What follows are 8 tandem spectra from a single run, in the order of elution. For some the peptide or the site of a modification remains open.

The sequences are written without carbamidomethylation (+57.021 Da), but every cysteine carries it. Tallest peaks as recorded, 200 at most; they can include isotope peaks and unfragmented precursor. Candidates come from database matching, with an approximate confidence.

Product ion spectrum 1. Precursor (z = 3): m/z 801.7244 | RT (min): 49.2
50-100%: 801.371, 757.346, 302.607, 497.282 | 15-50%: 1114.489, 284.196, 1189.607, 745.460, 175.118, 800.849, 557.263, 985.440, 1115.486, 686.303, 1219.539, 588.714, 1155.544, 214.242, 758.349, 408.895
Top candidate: TRSPDEAPMEVDDDVTDLKLR isolated at M+1, 0.90
Elemental formula: C99H164N28O39S | Intensity explained: 46%
Fragment assignments: 175.12 y(1), 745.46 y(6), 1189.61 y(10), 557.26 b(5), 686.30 b(6), 757.35 b(7), 985.44 b(9), 1114.49 b(10), 758.35 b(7) M+1, 1115.49 b(10) M+1

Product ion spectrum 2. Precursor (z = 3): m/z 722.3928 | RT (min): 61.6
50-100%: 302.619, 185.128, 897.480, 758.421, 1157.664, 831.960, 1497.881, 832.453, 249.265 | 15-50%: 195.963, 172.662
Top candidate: IAGQMFSGTLGLLRPSSQATK isolated at M+2, 0.90
Elemental formula: C94H159N27O29S | Intensity explained: 48%
Fragment assignments: 1157.66 y(11), 758.42 y(15)(2+), 831.96 y(16)(2+), 897.48 y(17)(2+), 185.13 b(2)

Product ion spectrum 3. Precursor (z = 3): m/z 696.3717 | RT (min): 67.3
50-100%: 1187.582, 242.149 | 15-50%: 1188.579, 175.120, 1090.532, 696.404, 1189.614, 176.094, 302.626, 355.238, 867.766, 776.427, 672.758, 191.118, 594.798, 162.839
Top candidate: LQIVESTKPPGFDAWLER isolated at M+1, 0.90
Elemental formula: C96H148N24O28 | Intensity explained: 53%
Fragment assignments: 175.12 y(1), 1090.53 y(9), 1187.58 y(10), 242.15 b(2), 355.24 b(3), 1188.58 y(10) M+1

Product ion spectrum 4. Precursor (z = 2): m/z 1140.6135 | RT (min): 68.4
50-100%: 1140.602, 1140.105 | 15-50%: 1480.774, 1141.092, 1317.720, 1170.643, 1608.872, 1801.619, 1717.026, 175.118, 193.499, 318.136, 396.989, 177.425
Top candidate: GVGTGLADKYFGGVAGIGISANVR isolated at M+1, 0.60
Fragment assignments: 175.12 y(1), 1170.64 y(13), 1317.72 y(14), 1480.77 y(15), 1608.87 y(16), 1140.11 prec(2+), 1140.60 prec(2+) M+1

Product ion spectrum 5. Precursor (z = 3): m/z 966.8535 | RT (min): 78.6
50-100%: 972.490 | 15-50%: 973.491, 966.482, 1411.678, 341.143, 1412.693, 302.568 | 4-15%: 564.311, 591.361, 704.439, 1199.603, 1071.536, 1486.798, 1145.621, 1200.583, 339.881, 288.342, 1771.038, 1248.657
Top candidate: QIVHILPEGSAILNPDQVPLCIDAQR isolated at M+2, 0.55
Fragment assignments: 972.49 y(8), 1071.54 y(9), 1199.60 y(10), 1411.68 y(12), 591.36 b(5), 704.44 b(6), 1145.62 b(11), 564.31 b(11)-18(2+), 341.14 int PDQ, 973.49 y(8) M+1, 1412.69 y(12) M+1

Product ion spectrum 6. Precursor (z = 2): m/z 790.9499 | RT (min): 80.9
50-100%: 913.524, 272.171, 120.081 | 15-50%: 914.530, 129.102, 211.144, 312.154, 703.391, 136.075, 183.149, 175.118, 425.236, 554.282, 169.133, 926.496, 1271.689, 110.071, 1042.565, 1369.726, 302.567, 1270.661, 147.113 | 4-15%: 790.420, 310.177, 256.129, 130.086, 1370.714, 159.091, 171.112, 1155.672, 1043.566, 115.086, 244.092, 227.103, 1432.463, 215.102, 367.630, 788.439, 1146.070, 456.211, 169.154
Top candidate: IPVDLEPIPGFNLR isolated at M+1, 0.99
Elemental formula: C74H118N18O20 | Intensity explained: 56%
Fragment assignments: 175.12 y(1), 703.39 y(6), 913.52 y(8), 1042.57 y(9), 1155.67 y(10), 1270.66 y(11), 1369.73 y(12), 211.14 b(2), 425.24 b(4), 183.15 a(2), 215.10 int VD, 227.10 int EP, 312.15 int PVD, 554.28 int PVDLE, 120.08 immonium F, 914.53 y(8) M+1, 1043.57 y(9) M+1

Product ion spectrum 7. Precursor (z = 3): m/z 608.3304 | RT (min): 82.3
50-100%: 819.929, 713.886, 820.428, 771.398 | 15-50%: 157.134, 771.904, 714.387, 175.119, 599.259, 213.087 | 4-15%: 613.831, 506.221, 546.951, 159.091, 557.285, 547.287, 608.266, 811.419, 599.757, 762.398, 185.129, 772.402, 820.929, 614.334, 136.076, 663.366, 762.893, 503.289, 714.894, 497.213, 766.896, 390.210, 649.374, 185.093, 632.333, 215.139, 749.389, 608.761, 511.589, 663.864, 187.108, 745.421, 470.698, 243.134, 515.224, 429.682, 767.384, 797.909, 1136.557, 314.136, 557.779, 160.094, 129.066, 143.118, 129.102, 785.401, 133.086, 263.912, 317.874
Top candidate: not identified

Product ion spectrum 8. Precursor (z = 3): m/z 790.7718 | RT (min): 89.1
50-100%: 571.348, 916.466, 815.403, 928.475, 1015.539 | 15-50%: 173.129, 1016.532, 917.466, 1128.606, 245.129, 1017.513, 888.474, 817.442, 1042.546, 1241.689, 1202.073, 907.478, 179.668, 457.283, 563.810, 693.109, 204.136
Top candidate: SIPFVLDADGLLLVTEDPDLVK isolated at M+1, 0.90
Elemental formula: C109H177N23O35 | Intensity explained: 52%
Fragment assignments: 571.35 y(5), 916.47 y(8), 1015.54 y(9), 1128.61 b(11), 1241.69 b(12), 173.13 a(2), 245.13 int PF, 457.28 int IPFV, 917.47 y(8) M+1

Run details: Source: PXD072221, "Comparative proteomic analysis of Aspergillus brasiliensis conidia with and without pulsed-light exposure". The sample derives from Aspergillus brasiliensis CBS 101740. Recorded for this sample: strain: CBS 101740; material: conidia; treatment: untreated control; dose: 0 J/cm2. Protein cleavage by trypsin. Spectrometer: Q Exactive HF.